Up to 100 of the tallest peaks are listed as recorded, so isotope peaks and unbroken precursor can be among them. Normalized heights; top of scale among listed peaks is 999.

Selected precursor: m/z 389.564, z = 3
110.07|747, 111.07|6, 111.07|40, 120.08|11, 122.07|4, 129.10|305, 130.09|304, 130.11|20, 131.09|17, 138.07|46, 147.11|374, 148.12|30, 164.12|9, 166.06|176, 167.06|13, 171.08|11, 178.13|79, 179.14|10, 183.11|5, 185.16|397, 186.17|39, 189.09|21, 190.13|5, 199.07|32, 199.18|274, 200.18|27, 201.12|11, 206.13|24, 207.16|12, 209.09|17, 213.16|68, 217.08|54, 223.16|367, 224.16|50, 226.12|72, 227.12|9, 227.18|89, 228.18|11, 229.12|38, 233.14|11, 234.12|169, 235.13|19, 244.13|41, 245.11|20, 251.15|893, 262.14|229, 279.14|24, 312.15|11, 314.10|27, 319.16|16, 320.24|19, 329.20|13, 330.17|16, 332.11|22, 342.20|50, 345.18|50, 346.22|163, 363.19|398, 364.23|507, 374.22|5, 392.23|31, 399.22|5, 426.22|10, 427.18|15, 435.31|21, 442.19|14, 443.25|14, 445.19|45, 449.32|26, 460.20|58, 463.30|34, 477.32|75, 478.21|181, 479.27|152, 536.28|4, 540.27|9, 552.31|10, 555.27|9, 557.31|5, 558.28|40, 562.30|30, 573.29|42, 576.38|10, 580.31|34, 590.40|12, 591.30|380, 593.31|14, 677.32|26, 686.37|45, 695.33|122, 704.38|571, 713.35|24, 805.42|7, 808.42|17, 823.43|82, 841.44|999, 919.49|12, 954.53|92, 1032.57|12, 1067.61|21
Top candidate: VLLHLLDTDK
ID confidence: near certain, 99%
Close rivals: -
PTMs: none
Calculated monoisotopic mass: 1165.6707 Da
Cleavages seen: 9 of 9
Residues whose order the peaks leave open: none
Peak labels:
841.44: y(7)
251.15: LH internal
110.07: H immonium
704.38: y(6)
364.23: LLH internal
363.19: y(3)
185.16: a(2)
591.30: y(5)
147.11: y(1)
223.16: LH-CO internal
129.10: y(1)-H2O
130.09: y(1)-NH3
199.18: LL-CO internal
262.14: y(2)
478.21: y(4)
954.53: y(8)
227.18: LL internal
823.43: y(7)-H2O
477.32: LLHL internal
213.16: b(2)
217.08: DT internal
342.20: LLD internal
224.16: LH-CO internal isotope
345.18: y(3)-H2O
445.19: LDTD internal
686.37: y(6)-H2O
573.29: y(5)-H2O
244.13: y(2)-H2O
111.07: H immonium isotope
186.17: a(2) isotope
229.12: LD internal
463.30: b(4)
199.07: DT-H2O internal
148.12: y(1) isotope
200.18: LL-CO internal isotope
314.10: DTD-H2O internal
332.11: DTD internal
1067.61: y(9)
189.09: DT-CO internal
435.31: a(4)
245.11: y(2)-NH3
130.11: y(1)-H2O isotope
131.09: y(1)-NH3 isotope
330.17: LDT internal
443.25: LLDT internal
312.15: LDT-H2O internal
201.12: LD-CO internal
228.18: LL internal isotope
576.38: b(5)

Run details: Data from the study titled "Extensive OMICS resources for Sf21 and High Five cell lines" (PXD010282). The study covers Spodoptera frugiperda and Trichoplusia ni. The sample: strain: Sf21; material: cells; extract: tryptic peptides, high pH reversed-phase prefractionated; method: MaxQuant Andromeda peak list, HCD FTMS. Digestion was done with trypsin. Peaks come from MaxQuant's processed lists, in which most multiply charged fragments are given as 1+.